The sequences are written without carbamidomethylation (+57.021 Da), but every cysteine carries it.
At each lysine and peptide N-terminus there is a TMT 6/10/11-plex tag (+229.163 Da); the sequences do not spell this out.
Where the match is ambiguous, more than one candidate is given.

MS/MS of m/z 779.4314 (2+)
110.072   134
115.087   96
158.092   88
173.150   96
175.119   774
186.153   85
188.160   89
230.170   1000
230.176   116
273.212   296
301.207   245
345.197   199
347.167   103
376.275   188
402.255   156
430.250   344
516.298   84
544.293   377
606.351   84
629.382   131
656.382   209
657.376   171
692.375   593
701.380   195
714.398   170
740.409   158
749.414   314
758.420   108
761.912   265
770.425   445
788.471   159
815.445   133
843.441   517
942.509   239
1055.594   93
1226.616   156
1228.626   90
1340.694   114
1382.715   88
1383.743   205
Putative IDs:
- AENLGEVLRGDR (prob. 99%)
Mods: only the fixed ones
Calculated mass: 1556.8474 Da
Error: +0.6 ppm
From protein: Transmembrane 9 superfamily member 4 (TM9SF4, Q92544)
Fragment ions:
230.17 whole tag
175.12 y1+
692.38 b11++
843.44 b6+
770.43 parent-H2O++
544.29 b3+
430.25 b2+
273.21 a1+
301.21 b1+
942.51 b7+
1383.74 b11+
657.38 b4+
714.40 b5+
402.26 a2+
815.45 a6+
629.38 a4+
347.17 y3+
1055.59 b8+
158.09 y1-NH3+
606.35 b9++
516.30 a3+

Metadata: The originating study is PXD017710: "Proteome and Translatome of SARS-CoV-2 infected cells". The sample is from Homo sapiens. Sample details: run type: fraction series; material: cells; fraction: 3. Protease used: trypsin. Instrument used: Q Exactive HF. Fragmentation used: HCD.